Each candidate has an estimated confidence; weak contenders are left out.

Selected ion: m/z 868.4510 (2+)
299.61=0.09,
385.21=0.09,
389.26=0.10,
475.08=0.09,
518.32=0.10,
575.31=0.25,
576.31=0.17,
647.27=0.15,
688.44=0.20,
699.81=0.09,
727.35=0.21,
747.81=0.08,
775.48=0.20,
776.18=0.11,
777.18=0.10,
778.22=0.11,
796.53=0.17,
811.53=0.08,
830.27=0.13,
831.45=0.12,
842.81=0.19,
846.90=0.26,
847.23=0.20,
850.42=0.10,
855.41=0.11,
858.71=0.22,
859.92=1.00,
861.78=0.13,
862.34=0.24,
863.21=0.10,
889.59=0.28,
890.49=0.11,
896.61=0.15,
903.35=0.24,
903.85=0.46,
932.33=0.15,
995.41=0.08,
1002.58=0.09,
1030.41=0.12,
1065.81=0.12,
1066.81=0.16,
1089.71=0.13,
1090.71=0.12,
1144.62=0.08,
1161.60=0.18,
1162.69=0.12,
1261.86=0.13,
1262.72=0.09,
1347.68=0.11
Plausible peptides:
- YPDVTASLNSLGETIR: very strong
Modified residues: none
Elemental formula: C75H122N20O27
Calculated mass: 1734.8788 Da
Bond coverage: 9 of 15
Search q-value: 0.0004
Protein match: Carboxymuconolactone decarboxylase (dsmv_2993, S7TKR8)
Location: 18-33
Organism: Desulfococcus multivorans
Neutral mass: 1734.887 Da
Order not shown by the fragments: Y1-V4, T5-A6, T14-R16
Matched peaks: 389.26 -> y3; 475.08 -> b4; 518.32 -> y4; 575.31 -> y5; 647.27 -> b6; 688.44 -> y6; 775.48 -> y7; 859.92 -> precursor-H2O(2+); 889.59 -> y8; 890.49 -> y8 iso1; 1002.58 -> y9; 1030.41 -> b10-H2O; 1089.71 -> y10; 1144.62 -> b11-NH3; 1161.60 -> b11; 1162.69 -> b11 iso1; 1261.86 -> y12; 1262.72 -> y12 iso1; 1347.68 -> b13

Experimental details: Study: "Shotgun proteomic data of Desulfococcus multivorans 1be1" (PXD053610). In terms of species, the sample is from Desulfococcus multivorans DSM 2059. Conditions of this sample: strain: 1be1 (DSM 2059); material: cells; extract: whole-cell lysate, tryptic digest (soluble proteins, shotgun). Enzymatic digestion was performed using trypsin. Spectra were acquired on Bruker Daltonics amaZon series. The fragment scans are low resolution (about ±0.5 m/z).